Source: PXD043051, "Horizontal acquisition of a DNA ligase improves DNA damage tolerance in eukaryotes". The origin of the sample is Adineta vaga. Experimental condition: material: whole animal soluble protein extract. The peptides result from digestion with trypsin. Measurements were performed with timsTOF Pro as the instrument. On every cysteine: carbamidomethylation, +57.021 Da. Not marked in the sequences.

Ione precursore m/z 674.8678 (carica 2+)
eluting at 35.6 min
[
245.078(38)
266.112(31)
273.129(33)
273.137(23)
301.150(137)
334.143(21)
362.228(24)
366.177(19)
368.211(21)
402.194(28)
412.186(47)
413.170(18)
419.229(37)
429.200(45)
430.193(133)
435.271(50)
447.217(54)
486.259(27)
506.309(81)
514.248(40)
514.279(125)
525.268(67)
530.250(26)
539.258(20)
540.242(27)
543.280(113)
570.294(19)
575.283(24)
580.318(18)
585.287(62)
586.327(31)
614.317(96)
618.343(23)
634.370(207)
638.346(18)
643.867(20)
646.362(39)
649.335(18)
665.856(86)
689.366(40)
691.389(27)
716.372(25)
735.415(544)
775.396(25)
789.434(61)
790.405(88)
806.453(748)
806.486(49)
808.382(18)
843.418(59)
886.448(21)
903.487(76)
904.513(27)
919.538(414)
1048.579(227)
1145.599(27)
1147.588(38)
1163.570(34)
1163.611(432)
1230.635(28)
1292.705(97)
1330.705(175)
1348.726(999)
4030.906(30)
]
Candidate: GKDELATQAFIR - 0.99
Mods: none
Molecular formula: C59H97N17O19
Theoretical neutral mass: 1347.7147 Da
Explained intensity: 75%
Backbone bonds with an ion: 9 of 11
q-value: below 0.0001
Order not fixed by the main ion series: F10-R12
Annotated peaks: int DE (245.078), b3 (301.150), y6 2+ (368.211), b4-H2O (412.186), b4-NH3 (413.170), int DELA (429.200), b4 (430.193), y3 (435.271), int KDEL (486.259), y4 (506.309), b5-H2O (525.268), b5 (543.280), b6 (614.317), y5 (634.370), y11 2+ (646.362), precursor-H2O 2+ (665.856), y6 (735.415), y7-NH3 (789.434), y7 (806.453), b8 (843.418), y8 (919.538), y9 (1048.579), y10-H2O (1145.599), y10 (1163.611), precursor (1348.726)